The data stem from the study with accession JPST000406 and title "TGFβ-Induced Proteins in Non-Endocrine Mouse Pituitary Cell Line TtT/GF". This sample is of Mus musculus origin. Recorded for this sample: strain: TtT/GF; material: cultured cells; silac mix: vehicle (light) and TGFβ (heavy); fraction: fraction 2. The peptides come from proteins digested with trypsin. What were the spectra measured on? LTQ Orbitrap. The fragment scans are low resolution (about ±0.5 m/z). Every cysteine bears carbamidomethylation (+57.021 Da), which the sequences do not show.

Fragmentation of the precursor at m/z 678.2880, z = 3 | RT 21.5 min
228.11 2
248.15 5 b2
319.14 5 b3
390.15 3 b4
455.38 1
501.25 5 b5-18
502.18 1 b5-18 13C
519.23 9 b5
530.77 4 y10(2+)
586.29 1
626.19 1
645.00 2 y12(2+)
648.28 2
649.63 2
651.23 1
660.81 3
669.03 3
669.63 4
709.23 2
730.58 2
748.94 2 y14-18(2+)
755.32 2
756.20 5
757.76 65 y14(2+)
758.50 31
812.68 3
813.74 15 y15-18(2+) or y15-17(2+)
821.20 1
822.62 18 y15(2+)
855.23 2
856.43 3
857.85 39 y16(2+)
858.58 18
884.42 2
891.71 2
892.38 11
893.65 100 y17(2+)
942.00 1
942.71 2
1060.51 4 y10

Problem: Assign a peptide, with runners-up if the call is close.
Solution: SCAAEPEVEPEAHEGDGDK[+6.0201] - 99%